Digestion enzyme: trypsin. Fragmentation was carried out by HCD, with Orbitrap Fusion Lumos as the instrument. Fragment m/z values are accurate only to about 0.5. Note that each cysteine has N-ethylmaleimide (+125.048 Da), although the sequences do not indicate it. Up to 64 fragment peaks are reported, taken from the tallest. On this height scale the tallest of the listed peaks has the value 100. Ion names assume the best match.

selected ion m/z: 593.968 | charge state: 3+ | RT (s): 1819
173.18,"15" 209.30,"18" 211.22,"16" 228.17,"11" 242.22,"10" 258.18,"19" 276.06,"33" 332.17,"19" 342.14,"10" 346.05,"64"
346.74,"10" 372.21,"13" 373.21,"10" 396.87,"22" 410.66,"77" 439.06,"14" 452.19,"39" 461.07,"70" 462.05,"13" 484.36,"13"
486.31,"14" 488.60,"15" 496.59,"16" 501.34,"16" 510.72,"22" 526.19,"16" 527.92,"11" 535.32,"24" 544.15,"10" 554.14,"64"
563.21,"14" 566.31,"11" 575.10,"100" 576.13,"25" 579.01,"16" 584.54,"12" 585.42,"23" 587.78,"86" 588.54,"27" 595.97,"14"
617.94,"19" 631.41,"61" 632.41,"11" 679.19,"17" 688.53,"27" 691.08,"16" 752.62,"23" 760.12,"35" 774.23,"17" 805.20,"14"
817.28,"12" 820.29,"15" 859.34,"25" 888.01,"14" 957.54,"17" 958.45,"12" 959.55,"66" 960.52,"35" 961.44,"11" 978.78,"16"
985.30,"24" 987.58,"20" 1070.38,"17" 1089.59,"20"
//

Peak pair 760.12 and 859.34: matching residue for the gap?
Observed difference: 99.22. Matching residue: valine (V). Residue mass: 99.07.

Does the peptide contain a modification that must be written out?
Nope.

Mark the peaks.
228.17	b2
276.06	y2
346.05	b5++
410.66	b6++
452.19	b7-H2O++
461.07	b7++
510.72	b8++
554.14	b4
566.31	b9-H2O++
575.10	b9++
587.78	p-H2O+++
631.41	y5
632.41	y5 isotope
688.53	b11++
691.08	b5
760.12	y6
817.28	b13++
820.29	b6
859.34	y7
1089.59	y9

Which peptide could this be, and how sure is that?
RAYYHETVEILEEK
Confidence: confident
Lower-ranked matches: none

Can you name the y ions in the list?
y2, y5, y6, y7 and y9.

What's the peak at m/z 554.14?
The signal at m/z 554.14 is annotated b4: the first 4 residues (RAYY), charge 1+.

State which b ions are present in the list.
b2, b4, b5, b6, b7, b8, b9, b11 and b13.

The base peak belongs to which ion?
What appears at m/z 575.10 is b9++, namely the first 9 residues (RAYYHETVE), charge 2+.